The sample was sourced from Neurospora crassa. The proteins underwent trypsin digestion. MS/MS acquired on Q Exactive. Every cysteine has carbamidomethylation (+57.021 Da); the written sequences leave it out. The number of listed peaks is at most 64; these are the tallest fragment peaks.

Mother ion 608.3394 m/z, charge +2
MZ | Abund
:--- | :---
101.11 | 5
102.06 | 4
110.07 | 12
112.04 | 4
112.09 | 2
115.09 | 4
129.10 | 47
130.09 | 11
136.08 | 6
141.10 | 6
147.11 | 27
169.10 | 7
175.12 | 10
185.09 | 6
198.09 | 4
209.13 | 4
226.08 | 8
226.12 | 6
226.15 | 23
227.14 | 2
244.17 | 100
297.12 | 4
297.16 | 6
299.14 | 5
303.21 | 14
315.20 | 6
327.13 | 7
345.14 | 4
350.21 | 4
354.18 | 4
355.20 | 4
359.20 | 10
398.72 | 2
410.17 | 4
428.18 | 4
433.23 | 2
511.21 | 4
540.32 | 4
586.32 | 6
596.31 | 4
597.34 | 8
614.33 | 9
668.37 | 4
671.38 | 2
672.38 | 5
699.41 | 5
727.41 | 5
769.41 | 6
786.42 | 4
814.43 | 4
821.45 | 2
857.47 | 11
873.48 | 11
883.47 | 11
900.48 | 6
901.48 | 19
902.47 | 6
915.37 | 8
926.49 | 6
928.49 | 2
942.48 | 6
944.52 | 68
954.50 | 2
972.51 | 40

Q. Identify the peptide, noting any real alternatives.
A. TTRPASISSAPK
Probability: 99%

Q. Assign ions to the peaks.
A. 101.11 (Imm-K); 112.09 (Imm-R-NH3); 129.10 (y1-H2O); 130.09 (y1-NH3); 141.10 (int PA-CO); 147.11 (y1); 169.10 (int PA); 185.09 (b2-H2O); 226.15 (y2-H2O); 227.14 (y2-NH3); 244.17 (y2); 315.20 (y3); 355.20 (b7-H2O²⁺); 359.20 (b3); 398.72 (b8-H2O²⁺); 596.31 (b6-H2O); 614.33 (b6); 671.38 (y7-H2O); 727.41 (b7); 857.47 (y9); 873.48 (a9); 883.47 (b9-H2O); 901.48 (b9); 944.52 (a10); 954.50 (b10-H2O); 972.51 (b10)

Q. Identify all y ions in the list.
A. y1, y2, y3 and y9.

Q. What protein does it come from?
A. ELK domain-containing protein (NCU04826, Q7S6K9), residues 147 to 158.

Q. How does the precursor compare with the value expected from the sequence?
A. The computed m/z is 608.3382; the error is therefore +1.9 ppm.